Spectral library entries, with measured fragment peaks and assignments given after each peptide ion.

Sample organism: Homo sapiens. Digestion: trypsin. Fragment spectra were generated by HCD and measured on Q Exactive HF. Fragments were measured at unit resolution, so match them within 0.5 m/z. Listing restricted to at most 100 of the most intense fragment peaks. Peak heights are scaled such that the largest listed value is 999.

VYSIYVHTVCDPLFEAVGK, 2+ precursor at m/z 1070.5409
<peaks>
(129.05 531) = y1-H2O
(130.09 335)
(136.06 609) = Imm-Y
(147.14 291) = y1
(159.09 289)
(169.13 265)
(173.11 261)
(175.15 215)
(183.22 287)
(186.13 296) = y2-H2O
(201.16 544)
(202.15 252)
(204.21 898) = y2
(211.14 446)
(216.10 259)
(226.22 269)
(235.15 736) = a2
(237.25 263)
(239.08 266)
(242.09 272)
(263.14 714) = b2
(268.23 247)
(276.24 404)
(277.16 552)
(283.12 212)
(303.24 413) = y3
(307.22 246)
(313.17 228)
(330.15 272)
(332.13 990) = b3-H2O
(337.10 215)
(339.28 320)
(342.15 250)
(346.18 372)
(348.18 449)
(350.13 594) = b3
(358.10 279)
(364.13 309)
(374.23 474) = y4
(378.18 223)
(396.17 309)
(400.22 309)
(417.22 270)
(426.26 235)
(435.24 212) = a4
(445.22 530) = b4-H2O
(459.31 244)
(463.15 399) = b4
(473.28 229)
(481.28 429)
(487.24 298)
(499.27 271)
(501.12 324)
(502.16 223)
(503.26 283) = y5
(509.27 374)
(513.25 218)
(527.23 261)
(530.43 226)
(538.29 283)
(544.33 220)
(552.27 331)
(556.23 593)
(558.40 528)
(562.32 529)
(572.14 337)
(573.27 236)
(580.29 748)
(598.14 253)
(600.41 243)
(607.80 214)
(626.31 254) = b5
(629.38 213)
(640.18 224)
(641.06 231)
(650.31 250) = y6
(655.40 233)
(657.42 224)
(665.35 216)
(693.31 355)
(716.08 442)
(732.42 289)
(746.38 230) = y7-NH3
(748.42 222)
(766.47 221)
(818.36 302)
(860.42 999) = y8
(862.47 246) = b7
(895.28 485)
(895.95 951) = y16++
(1018.47 306)
(1030.28 244)
(1044.49 280) = b9-H2O
(1113.51 272)
(1177.58 218) = y11
(1262.64 304) = b11-H2O
(1278.40 303)
(1280.60 912) = b11
(1415.65 245) = y13
(1490.62 219) = b13
</peaks>
Probability: 99%

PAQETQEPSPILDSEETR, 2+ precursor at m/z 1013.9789
<peaks>
(129.29 45)
(136.00 52)
(141.17 49) = a2
(169.05 54) = b2
(175.18 106) = y1
(181.03 52)
(183.20 57)
(186.15 73)
(200.16 86)
(219.15 46)
(226.31 46)
(230.11 77)
(232.25 44)
(241.04 59)
(258.15 112) = y2-H2O
(262.05 41)
(272.10 43)
(276.10 226) = y2
(284.02 49)
(290.11 42)
(295.02 41)
(297.26 244) = b3
(298.31 51)
(310.08 42)
(311.20 45)
(312.15 76)
(324.13 47)
(328.09 50)
(338.16 40)
(341.30 125)
(342.13 81)
(357.16 55)
(359.16 83)
(360.19 41)
(369.28 49)
(383.12 45)
(396.38 39)
(405.13 99) = y3
(409.24 63) = b4-NH3
(413.26 81)
(426.21 142) = b4
(432.32 45)
(439.28 51)
(440.22 65)
(474.37 41)
(487.04 42)
(492.47 43)
(508.50 43)
(511.32 40)
(527.32 94) = b5
(544.35 49)
(551.88 67)
(574.16 41)
(612.51 54)
(614.14 68)
(621.26 365) = y5
(622.42 62)
(623.39 48)
(637.34 60) = b6-H2O
(638.23 44)
(655.21 88) = b6
(658.43 40)
(677.52 43)
(687.42 50)
(701.87 43)
(723.34 47)
(736.43 67) = y6
(784.39 78) = b7
(788.27 60)
(804.48 45)
(832.37 83) = y7-NH3
(833.40 43) = y7-NH3 iso1
(838.55 44)
(839.97 50)
(849.47 197) = y7
(850.45 171)
(882.51 40)
(884.61 41)
(886.49 43)
(898.38 44)
(907.17 44)
(915.39 43)
(924.47 51)
(949.32 56)
(951.38 41) = b9-NH3
(952.31 52)
(969.44 126)
(995.35 284)
(996.38 158)
(1059.61 214) = y9
(1146.75 55) = y10
(1225.57 67) = y11-H2O
(1226.54 50)
(1243.67 999) = y11
(1244.76 65) = y11 iso1
(1269.79 40)
(1307.45 44)
(1354.67 67) = y12-H2O
(1372.64 167) = y12
(1483.62 98)
</peaks>
Probability: 99%

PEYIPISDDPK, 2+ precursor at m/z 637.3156
<peaks>
(129.19 441)
(130.11 194)
(136.16 247) = Imm-Y
(147.16 361) = y1
(157.12 142)
(173.12 173)
(175.13 179)
(183.15 349)
(184.11 95)
(185.07 179)
(197.14 308)
(199.12 471) = a2
(200.16 85)
(201.18 264)
(202.16 306)
(203.17 111)
(209.21 96)
(211.25 220)
(213.12 101)
(225.12 162)
(226.15 246) = y2-H2O
(227.15 999) = b2
(228.18 119)
(235.21 98)
(244.15 804) = y2
(245.16 174)
(262.14 625)
(265.20 83)
(272.13 127)
(274.10 137)
(289.17 95)
(290.04 145)
(298.10 86)
(300.13 127)
(310.23 300)
(311.26 93)
(338.18 248)
(340.14 97)
(341.14 127) = y3-H2O
(342.14 108)
(343.06 102)
(357.27 100)
(359.15 144) = y3
(361.12 189)
(362.19 93)
(368.98 111)
(375.13 401)
(387.14 101)
(390.15 591) = b3
(391.16 126) = b3 iso1
(398.22 83)
(400.30 123)
(402.22 84)
(404.26 97)
(407.22 138)
(409.12 85)
(413.17 134)
(425.16 228)
(430.14 96)
(446.22 504)
(447.17 148)
(456.20 175) = y4-H2O
(458.14 95)
(473.15 112)
(474.18 172) = y4
(475.15 167)
(476.23 119)
(513.21 172)
(526.21 92)
(527.17 118)
(528.18 534)
(529.21 126)
(541.36 87)
(543.23 94) = y5-H2O
(544.19 139) = y5-NH3
(545.19 117)
(559.41 96)
(561.23 349) = y5
(562.20 220)
(571.30 91)
(630.36 162)
(648.29 356)
(649.26 101)
(717.31 130)
(735.37 628)
(736.35 291)
(762.47 184)
(771.37 401) = y7
(772.41 150) = y7 iso1
(814.48 124)
(832.30 168)
(849.31 362)
(850.47 157)
(884.44 97) = y8
(912.51 109)
(918.49 128)
(919.41 365)
(920.40 161)
(936.41 744)
(937.43 365)
</peaks>
Probability: 99%